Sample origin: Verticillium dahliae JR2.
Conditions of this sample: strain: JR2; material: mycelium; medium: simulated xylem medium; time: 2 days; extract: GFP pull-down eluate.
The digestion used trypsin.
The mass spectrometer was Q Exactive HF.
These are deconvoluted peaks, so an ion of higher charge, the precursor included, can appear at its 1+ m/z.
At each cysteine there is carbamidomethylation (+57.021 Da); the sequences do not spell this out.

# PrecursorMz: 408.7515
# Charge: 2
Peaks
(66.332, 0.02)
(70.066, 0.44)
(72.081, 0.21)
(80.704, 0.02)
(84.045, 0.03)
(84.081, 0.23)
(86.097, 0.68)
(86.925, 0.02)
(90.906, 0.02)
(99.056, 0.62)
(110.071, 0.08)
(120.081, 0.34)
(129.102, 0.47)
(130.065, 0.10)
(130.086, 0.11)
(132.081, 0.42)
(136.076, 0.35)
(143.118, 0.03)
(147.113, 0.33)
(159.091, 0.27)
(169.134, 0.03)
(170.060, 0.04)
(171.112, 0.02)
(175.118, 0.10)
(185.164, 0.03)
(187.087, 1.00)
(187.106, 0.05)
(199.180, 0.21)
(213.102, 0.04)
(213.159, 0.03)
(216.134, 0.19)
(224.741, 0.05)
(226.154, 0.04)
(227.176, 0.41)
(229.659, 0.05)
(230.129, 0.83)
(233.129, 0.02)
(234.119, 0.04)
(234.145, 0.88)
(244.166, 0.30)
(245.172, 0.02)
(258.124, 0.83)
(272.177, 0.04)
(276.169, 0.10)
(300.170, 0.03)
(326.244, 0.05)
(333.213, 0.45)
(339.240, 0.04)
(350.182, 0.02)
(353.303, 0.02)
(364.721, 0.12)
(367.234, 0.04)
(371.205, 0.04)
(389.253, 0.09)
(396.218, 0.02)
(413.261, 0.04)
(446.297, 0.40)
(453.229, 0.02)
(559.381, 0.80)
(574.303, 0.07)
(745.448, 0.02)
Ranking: {"AWLLVSK": "99%"}
Modifications: none
Formula: C40H65N9O9
Calculated monoisotopic mass: 815.4905 Da
From protein: Eukaryotic translation initiation factor 3 subunit L (BJF96_g1567, A0A2J8ESZ6)
Location: 411-417
Organism: Verticillium dahliae
Fragment annotation: 72.08 is V immonium, 84.08 is K-NH3 immonium, 86.10 is L/I immonium, 129.10 is y1-H2O, 130.09 is y1-NH3, 147.11 is y1, 159.09 is W immonium, 185.16 is internal-LV-CO, 187.11 is internal-VS, 199.18 is internal-LL-CO, 213.16 is internal-LV, 216.13 is y2-H2O, 227.18 is internal-LL, 230.13 is a2, 234.15 is y2, 258.12 is b2, 272.18 is internal-WL-CO, 300.17 is internal-WL, 326.24 is internal-LLV, 333.21 is y3, 364.72 is y6-NH3++, 371.21 is b3, 446.30 is y4, 559.38 is y5